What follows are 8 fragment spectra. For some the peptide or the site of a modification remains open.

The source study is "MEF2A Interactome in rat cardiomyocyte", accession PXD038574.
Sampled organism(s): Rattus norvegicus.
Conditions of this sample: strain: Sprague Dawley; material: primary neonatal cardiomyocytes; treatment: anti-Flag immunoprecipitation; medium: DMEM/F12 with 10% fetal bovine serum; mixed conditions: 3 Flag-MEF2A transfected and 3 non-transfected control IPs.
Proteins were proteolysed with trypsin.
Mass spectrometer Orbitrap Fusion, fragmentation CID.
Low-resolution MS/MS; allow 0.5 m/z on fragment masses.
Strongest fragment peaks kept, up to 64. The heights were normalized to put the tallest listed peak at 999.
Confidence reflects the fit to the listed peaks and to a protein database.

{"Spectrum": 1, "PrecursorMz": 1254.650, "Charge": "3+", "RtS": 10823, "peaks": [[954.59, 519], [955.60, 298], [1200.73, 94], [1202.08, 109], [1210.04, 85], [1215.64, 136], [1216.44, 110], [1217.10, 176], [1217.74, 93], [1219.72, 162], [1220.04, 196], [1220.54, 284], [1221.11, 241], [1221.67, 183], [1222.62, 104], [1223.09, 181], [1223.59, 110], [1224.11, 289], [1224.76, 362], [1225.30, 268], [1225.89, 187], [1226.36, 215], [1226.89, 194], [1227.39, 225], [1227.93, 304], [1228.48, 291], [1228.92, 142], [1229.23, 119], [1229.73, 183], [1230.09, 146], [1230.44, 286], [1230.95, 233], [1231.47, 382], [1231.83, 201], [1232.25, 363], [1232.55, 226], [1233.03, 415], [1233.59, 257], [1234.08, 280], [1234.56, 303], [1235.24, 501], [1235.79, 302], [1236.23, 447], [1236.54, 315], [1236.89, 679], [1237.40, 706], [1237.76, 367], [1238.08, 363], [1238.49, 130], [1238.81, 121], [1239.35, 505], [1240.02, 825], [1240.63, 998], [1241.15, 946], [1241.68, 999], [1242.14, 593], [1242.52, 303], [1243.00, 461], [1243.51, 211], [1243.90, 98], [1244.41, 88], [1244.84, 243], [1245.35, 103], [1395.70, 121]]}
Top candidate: [iTRAQ8plex]-AATAPLLEAVDNLSAFASNPEFSSVPAQISPEGR at M+1 40% / [iTRAQ8plex]-AATAPLLEAVDN[Deamidated]LSAFASNPEFSSVPAQISPEGR 5% / [iTRAQ8plex]-AATAPLLEAVDNLSAFASN[Deamidated]PEFSSVPAQISPEGR 5% / none of these 50%
Ion assignments, taking the likeliest candidate: 954.59 y9; 1227.93 y12 +SSV; 955.60 y9 iso1

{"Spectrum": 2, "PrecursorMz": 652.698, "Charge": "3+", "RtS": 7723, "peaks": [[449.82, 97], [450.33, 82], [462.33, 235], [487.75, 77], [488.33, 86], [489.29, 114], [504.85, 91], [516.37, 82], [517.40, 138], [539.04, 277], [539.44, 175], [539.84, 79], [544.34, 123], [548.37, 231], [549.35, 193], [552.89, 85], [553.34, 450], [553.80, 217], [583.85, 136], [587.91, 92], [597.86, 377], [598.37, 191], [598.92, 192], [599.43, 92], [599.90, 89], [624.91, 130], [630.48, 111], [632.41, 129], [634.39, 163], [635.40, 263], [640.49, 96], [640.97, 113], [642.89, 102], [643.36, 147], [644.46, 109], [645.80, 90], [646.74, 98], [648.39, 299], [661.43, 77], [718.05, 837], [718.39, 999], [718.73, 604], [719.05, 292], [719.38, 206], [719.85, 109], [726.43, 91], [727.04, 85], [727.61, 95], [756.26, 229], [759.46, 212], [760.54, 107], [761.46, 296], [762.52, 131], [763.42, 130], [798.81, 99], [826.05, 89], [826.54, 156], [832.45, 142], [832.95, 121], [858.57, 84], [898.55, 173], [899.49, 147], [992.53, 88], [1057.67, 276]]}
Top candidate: [iTRAQ8plex]-LVLEVAQHLGESTVR at M+1 90%
Mods: an iTRAQ 8-plex tag on the N-terminus
Molecular formula: C79[13C]7H147N24[15N]O26
Theoretical neutral mass: 1954.1154 Da
Order taken from the database: L1-V2, A6-Q7, G10-E11, S12-R15
Ion assignments: 462.33 y4; 648.39 y6 +GE; 761.46 y7 +L; 898.55 y8 +H; 449.82 y8++; 517.40 b2 +[iTRAQ8plex]-LV; 630.48 b3 +L; 759.46 b4 +E; 858.57 b5 +V; 1057.67 b7 +AQ; 597.86 b8++ +H; 760.54 b4 iso1; 762.52 y7 iso1

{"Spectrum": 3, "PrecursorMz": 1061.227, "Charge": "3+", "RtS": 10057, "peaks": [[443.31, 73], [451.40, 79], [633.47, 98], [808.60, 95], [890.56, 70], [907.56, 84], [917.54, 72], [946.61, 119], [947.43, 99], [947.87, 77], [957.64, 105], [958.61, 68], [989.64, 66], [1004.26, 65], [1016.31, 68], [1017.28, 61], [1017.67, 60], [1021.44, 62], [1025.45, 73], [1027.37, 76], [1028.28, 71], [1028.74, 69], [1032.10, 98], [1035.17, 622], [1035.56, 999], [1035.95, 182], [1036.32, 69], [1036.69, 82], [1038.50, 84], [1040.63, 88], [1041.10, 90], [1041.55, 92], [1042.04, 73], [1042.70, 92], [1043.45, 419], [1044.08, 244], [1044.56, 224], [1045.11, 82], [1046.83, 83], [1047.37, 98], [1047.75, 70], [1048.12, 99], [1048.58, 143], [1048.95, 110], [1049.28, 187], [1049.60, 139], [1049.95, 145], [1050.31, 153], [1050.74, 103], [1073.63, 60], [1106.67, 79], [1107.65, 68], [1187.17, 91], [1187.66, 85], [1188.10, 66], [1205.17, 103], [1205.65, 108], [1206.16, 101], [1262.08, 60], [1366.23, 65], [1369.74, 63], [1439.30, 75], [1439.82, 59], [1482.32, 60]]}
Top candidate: [iTRAQ8plex]-LDGETTDLQDQIAELQAQVDELK[iTRAQ8plex] at M+1 60% / [iTRAQ8plex]-LDGETTDLQDQIAELQ[Deamidated]AQVDELK[iTRAQ8plex] 15% / [iTRAQ8plex]-LDGETTDLQDQ[Deamidated]IAELQAQVDELK[iTRAQ8plex] 10% / [iTRAQ8plex]-LDGETTDLQ[Deamidated]DQIAELQAQVDELK[iTRAQ8plex] 5%
The 1 Da shift has two readings: isotope or deamidation.
Protein: Myosin-10 (Myh10, Q9JLT0)
Ion assignments, taking the likeliest candidate: 451.40 y1 +K[iTRAQ8plex]; 808.60 y4 +DEL; 907.56 y5 +V; 1035.56 y6 +Q; 1106.67 y7 +A; 917.54 b14++; 1038.50 b16++ +LQ; 1187.17 b19++ +AQV; 890.56 y5-NH3; 1017.67 y6-H2O; 1107.65 y7 iso1

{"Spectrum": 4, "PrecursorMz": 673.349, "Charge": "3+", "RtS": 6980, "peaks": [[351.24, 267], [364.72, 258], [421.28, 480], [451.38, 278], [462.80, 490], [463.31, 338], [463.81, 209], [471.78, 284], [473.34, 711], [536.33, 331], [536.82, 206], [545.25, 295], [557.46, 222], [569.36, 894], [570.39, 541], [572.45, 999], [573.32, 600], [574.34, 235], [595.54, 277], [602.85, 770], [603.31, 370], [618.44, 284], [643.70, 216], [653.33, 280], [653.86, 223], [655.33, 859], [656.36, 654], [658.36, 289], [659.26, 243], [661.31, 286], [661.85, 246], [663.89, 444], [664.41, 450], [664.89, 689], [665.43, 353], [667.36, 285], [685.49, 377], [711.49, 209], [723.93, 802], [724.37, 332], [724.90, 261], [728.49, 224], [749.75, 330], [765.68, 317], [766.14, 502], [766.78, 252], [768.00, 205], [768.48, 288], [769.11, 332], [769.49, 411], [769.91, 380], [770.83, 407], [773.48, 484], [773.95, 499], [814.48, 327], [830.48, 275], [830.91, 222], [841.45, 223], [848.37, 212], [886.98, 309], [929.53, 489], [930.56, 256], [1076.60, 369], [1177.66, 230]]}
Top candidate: [iTRAQ8plex]-HN[Deamidated]GNITFDEIVNIAR 85% / [iTRAQ8plex]-HNGN[Deamidated]ITFDEIVNIAR 10%
Localization is not certain.
Mods: an iTRAQ 8-plex tag on the N-terminus and deamidation on N2
Molecular formula: C81[13C]7H140N25[15N]O28
Theoretical neutral mass: 2017.0536 Da
Order taken from the database: H1-N2, G3-N4, A14-R15
Ion assignments, taking the likeliest candidate: 473.34 y4; 572.45 y5 +V; 685.49 y6 +I; 814.48 y7 +E; 929.53 y8 +D; 1076.60 y9 +F; 1177.66 y10 +T; 557.46 b2 +[iTRAQ8plex]-HN[Deamidated]; 728.49 b4 +GN; 364.72 b4++; 841.45 b5 +I; 421.28 b5++; 471.78 b6++ +T; 545.25 b7++ +F; 602.85 b8++ +D; 723.93 b10++ +EI; 773.48 b11++ +V; 830.48 b12++ +N; 886.98 b13++ +I; 658.36 b9-H2O++; 930.56 y8 iso1

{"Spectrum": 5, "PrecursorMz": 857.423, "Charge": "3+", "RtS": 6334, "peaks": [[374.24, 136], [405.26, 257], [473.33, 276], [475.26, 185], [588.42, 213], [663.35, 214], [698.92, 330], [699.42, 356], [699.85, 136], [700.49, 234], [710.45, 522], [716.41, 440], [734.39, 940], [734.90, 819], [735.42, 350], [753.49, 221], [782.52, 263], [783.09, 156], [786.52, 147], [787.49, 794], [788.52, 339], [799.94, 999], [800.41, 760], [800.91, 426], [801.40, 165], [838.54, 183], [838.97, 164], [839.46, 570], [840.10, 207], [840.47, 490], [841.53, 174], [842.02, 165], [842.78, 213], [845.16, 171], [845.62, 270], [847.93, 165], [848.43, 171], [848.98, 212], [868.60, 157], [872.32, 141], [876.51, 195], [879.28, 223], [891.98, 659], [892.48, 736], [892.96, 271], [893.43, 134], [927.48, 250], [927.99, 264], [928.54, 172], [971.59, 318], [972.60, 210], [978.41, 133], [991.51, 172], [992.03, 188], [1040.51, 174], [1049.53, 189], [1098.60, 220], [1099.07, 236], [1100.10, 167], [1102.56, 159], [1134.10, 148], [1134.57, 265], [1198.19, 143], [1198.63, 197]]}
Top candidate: [iTRAQ8plex]-ADRDESSPYAAMLAAQDVAQR at M+1 55% / [iTRAQ8plex]-ADR[Deamidated]DESSPYAAMLAAQDVAQR 25% / none of these 20%
The 1 Da shift has two readings: isotope or deamidation.
Protein: Small ribosomal subunit protein uS11 (Rps14, P13471)
Ion assignments, taking the likeliest candidate: 374.24 y3 +AQR; 473.33 y4 +V; 588.42 y5 +D; 716.41 y6 +Q; 787.49 y7 +A; 971.59 y9 +LA; 1102.56 y10 +M; 840.10 y16++; 978.41 b6; 663.35 b9++ +SPY; 698.92 b10++ +A; 734.39 b11++ +A; 799.94 b12++ +M; 891.98 b14++ +LA; 927.48 b15++ +A; 991.51 b16++ +Q; 1098.60 b18++ +DV; 1134.10 b19++ +A; 1198.19 b20++ +Q; 788.52 y7 iso1; 972.60 y9 iso1

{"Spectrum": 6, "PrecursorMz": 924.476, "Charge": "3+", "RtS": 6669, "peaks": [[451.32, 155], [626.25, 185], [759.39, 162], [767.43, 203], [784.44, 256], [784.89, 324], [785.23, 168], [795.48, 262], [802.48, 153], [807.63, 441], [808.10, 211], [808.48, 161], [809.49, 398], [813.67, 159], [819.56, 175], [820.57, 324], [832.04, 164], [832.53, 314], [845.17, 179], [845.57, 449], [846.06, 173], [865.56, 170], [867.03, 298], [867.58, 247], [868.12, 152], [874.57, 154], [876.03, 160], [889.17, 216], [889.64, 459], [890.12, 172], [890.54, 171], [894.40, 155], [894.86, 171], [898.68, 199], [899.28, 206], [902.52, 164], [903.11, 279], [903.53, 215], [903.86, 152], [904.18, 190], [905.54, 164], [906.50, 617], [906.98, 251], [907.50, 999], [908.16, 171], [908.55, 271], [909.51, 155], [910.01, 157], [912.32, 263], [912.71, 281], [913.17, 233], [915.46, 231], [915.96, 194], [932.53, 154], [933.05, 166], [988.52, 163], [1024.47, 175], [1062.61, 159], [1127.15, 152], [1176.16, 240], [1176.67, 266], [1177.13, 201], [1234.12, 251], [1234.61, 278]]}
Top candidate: [iTRAQ8plex]-VTGEADVEFATHEDAVAAMAK[iTRAQ8plex] at M+1 25% / none of these 75%
Ion assignments: 451.32 y1 +K[iTRAQ8plex]; 795.48 y5; 845.57 b13++; 903.53 b14++ +D; 988.52 b16++ +AV; 1062.61 y8-H2O; 1234.61 b9-H2O; 894.40 y6 or b14-H2O++

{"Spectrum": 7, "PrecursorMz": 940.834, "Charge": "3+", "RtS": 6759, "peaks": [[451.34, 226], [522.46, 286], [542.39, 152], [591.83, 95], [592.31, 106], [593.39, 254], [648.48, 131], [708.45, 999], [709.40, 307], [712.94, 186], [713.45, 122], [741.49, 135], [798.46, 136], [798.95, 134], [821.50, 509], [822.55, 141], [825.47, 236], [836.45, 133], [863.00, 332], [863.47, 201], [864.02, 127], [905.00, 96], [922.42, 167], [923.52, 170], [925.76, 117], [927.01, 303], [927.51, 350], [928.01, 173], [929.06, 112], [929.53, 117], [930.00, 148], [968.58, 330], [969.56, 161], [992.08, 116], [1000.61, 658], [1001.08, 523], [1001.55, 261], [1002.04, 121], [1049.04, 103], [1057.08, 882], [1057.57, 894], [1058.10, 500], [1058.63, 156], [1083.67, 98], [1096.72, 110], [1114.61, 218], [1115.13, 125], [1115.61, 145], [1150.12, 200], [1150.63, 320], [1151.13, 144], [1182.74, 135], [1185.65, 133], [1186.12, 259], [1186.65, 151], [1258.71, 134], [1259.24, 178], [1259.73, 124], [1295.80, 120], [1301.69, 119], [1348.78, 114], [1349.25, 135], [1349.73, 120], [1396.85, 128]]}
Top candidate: [iTRAQ8plex]-LGEHNIDVLEGNEQFIN[Deamidated]AAK[iTRAQ8plex] 99%
Mods: an iTRAQ 8-plex tag on the N-terminus, deamidation on N17 and an iTRAQ 8-plex tag on K20
Molecular formula: C110[13C]14H198N32[15N]2O40
Theoretical neutral mass: 2819.4915 Da
Protein: Trypsin (P00761)
Order taken from the database: L1-D7, G11-N12, Q14-F15
Ion assignments: 451.34 y1 +K[iTRAQ8plex]; 522.46 y2 +A; 593.39 y3 +A; 708.45 y4 +N[Deamidated]; 821.50 y5 +I; 1096.72 y7 +QF; 1396.85 y10 +GNE; 1083.67 b7; 542.39 b7++; 1182.74 b8 +V; 591.83 b8++; 1295.80 b9 +L; 648.48 b9++; 712.94 b10++ +E; 798.46 b12++ +GN; 863.00 b13++ +E; 1000.61 b15++ +QF; 1057.08 b16++ +I; 1114.61 b17++ +N[Deamidated]; 1150.12 b18++ +A; 1185.65 b19++ +A; 741.49 b4 or b11++; 927.01 y14++ or b14++; 968.58 y6 or b6; 709.40 y4 iso1; 822.55 y5 iso1

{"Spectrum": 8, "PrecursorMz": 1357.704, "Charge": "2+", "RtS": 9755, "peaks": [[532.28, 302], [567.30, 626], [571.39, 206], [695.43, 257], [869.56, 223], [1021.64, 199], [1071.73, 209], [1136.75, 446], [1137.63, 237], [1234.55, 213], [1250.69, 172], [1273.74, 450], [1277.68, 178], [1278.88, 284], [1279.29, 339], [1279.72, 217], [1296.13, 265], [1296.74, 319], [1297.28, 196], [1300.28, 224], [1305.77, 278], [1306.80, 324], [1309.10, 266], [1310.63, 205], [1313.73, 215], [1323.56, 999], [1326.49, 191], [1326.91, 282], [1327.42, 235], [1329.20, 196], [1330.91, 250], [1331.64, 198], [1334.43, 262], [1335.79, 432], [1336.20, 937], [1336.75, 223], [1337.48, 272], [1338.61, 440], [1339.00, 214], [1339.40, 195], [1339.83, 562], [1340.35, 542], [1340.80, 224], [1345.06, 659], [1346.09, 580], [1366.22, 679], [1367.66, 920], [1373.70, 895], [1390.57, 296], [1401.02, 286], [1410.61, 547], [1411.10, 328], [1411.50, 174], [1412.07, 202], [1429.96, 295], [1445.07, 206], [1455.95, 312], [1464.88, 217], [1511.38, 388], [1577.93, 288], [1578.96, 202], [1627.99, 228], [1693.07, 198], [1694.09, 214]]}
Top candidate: [iTRAQ8plex]-FDGALNVDLTEFQTNLVPYPR at M+1 45% / [iTRAQ8plex]-FDGALN[Deamidated]VDLTEFQTNLVPYPR 15% / none of these 40%
The 1 Da shift has two readings: isotope or deamidation.
Ion assignments, taking the likeliest candidate: 532.28 y4; 1234.55 y10; 1464.88 y12 +TE; 1577.93 y13 +L; 1693.07 y14 +D; 567.30 b2 +[iTRAQ8plex]-FD; 695.43 b4 +GA; 1021.64 b7 +LNV; 1136.75 b8 +D; 1137.63 b8 iso1; 1578.96 y13 iso1; 1694.09 y14 iso1